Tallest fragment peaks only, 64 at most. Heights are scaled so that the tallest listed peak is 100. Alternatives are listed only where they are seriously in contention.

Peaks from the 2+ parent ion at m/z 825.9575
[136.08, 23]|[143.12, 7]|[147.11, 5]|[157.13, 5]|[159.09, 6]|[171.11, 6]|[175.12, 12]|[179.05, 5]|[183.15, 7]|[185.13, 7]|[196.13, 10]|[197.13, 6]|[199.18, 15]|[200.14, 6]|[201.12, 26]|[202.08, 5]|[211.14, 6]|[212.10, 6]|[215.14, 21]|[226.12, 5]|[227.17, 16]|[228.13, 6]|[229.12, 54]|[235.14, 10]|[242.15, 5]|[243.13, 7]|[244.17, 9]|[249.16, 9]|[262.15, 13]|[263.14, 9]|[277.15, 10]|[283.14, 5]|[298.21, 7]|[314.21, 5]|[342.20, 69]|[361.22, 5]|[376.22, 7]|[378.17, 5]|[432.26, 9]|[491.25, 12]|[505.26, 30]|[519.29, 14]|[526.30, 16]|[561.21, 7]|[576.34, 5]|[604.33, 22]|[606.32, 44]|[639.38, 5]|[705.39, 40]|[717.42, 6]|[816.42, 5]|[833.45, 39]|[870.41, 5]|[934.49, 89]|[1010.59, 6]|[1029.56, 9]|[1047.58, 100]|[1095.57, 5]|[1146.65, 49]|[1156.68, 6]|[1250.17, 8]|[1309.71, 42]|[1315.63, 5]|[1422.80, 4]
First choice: DLIYVLTQVSSAVSR
Estimated confidence: 0.99
Competing matches: none
Monoisotopic mass: 1649.8988 Da | Error: +1.0 ppm | Bonds covered: 13 of 14 | Source protein: HECT-type E3 ubiquitin transferase (HUWE1, X2JF73) | Protein's organism: Drosophila melanogaster | Observed mass: 1649.900 Da
Identified fragments:
Imm-Y 136.08
int(AV-CO) 143.12
int(AV) 171.11
y1 175.12
int(LT-H2O) 197.13
int(LI-CO) 199.18
int(QV-CO) 200.14
a2 201.12
int(LT) 215.14
int(LI) 227.17
int(QV) 228.13
b2 229.12
int(YV-CO) 235.14
int(IY-CO) 249.16
y2 262.15
int(YV) 263.14
int(IY) 277.15
a3 314.21
b3 342.20
y3 361.22
int(IYV) 376.22
y4 432.26
b4 505.26
y5 519.29
a5 576.34
b5 604.33
y6 606.32
y7 705.39
b6 717.42
y8-NH3 816.42
y8 833.45
y9 934.49
y10-H2O 1029.56
y10 1047.58
y11 1146.65
y12 1309.71
y13 1422.80

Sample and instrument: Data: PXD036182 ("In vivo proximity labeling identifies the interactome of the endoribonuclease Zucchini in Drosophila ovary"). Species: Drosophila melanogaster. The sample: material: ovary; genotype: transgenic Zucchini-TurboID; treatment: bait: Zucchini-TurboID; extract: streptavidin-enriched biotinylated peptides. Cleavage enzyme: trypsin. Run on Orbitrap Eclipse, fragmented with HCD.